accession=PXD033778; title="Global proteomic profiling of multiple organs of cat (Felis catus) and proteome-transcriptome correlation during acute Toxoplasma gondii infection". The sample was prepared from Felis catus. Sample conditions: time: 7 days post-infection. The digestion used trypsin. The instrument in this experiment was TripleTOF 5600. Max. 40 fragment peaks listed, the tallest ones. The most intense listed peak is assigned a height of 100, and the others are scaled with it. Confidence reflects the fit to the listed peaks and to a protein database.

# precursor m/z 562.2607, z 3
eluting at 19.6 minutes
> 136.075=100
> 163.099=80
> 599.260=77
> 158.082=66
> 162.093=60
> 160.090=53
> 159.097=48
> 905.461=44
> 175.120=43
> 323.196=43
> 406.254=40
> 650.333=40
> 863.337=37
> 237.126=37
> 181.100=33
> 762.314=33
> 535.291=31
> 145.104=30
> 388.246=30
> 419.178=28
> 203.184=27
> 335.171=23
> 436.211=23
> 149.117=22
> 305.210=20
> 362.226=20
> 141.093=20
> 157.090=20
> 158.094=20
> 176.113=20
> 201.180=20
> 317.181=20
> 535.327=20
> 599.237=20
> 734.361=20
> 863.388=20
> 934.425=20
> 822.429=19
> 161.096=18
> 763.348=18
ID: [iTRAQ8plex]-TEDTATYYC[Carbamidomethyl]TR, 0.99
Modifications: an iTRAQ 8-plex tag on the N-terminus and carbamidomethylation on C9
Monoisotopic mass: 1683.7717 Da
Observed mass: 1683.760 Da
Order not fixed by the main ion series: E2-D3, Y8-T10
Ions assigned:
* 136.08 = immonium Y
* 158.09 = y1-17
* 175.12 = y1
* 406.25 = b1
* 419.18 = y3-17
* 599.26 = y4
* 650.33 = b3
* 762.31 = y5
* 822.43 = b5
* 863.39 = y6
* 905.46 = b6-18
* 934.43 = y7